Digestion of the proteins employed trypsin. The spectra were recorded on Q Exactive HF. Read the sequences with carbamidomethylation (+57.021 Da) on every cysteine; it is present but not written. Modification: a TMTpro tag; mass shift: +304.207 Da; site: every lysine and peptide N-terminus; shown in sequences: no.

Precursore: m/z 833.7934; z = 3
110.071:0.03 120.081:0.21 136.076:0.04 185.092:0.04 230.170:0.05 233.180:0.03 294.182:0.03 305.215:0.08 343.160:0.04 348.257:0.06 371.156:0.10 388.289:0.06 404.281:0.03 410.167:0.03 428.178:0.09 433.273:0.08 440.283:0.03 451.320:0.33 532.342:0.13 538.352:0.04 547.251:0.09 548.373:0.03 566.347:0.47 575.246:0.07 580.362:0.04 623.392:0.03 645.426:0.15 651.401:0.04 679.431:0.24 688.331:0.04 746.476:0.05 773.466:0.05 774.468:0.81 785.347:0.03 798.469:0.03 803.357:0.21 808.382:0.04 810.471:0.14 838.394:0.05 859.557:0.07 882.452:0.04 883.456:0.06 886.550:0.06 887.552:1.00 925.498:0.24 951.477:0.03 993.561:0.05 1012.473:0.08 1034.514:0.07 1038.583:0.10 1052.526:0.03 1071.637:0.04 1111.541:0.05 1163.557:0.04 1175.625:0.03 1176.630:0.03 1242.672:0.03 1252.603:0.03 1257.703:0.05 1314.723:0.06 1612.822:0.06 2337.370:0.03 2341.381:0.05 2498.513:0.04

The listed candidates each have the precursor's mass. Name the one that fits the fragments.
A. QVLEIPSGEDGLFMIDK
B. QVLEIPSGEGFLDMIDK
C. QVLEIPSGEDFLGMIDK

B = QVLEIPSGEGFLDMIDK.

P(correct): 99%
Assignments:
- 120.081: imm F
- 185.092: internal-PS
- 305.215: cleaved tag
- 371.156: internal-PSGE
- 428.178: internal-PSGEG
- 433.273: b1
- 451.320: y1
- 532.342: b2
- 566.347: y2
- 575.246: internal-PSGEGF
- 645.426: b3
- 679.431: y3
- 746.476: a4
- 774.468: b4
- 810.471: y4
- 859.557: a5
- 887.552: b5
- 925.498: y5
- 1038.583: y6
- 1071.637: b7
- 1242.672: y8
- 1257.703: b9
- 1314.723: b10
- 1612.822: y12